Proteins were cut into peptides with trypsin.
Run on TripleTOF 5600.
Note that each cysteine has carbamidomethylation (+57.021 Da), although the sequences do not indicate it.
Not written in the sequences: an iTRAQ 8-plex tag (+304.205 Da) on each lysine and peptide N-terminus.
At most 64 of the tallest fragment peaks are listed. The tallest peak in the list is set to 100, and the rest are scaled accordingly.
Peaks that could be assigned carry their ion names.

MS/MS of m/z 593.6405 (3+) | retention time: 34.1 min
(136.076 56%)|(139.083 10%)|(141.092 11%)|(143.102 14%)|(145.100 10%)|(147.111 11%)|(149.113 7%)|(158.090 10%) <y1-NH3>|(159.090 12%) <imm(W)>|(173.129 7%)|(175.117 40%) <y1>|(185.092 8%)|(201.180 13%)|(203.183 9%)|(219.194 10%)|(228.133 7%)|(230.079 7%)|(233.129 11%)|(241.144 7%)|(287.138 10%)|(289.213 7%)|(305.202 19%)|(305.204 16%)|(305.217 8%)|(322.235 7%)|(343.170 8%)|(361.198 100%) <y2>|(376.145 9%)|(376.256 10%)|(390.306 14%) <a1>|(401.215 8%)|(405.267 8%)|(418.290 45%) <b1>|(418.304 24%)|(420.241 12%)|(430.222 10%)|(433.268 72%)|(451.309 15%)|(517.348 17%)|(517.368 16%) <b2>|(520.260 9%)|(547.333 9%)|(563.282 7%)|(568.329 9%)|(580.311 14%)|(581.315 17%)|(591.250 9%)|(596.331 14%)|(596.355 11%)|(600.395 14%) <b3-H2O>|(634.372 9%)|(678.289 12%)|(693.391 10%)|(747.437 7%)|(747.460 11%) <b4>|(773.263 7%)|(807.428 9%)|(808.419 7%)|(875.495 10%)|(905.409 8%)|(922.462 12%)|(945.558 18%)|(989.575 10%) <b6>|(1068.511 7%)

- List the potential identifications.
  LVTEQNLSDNWR (0.95)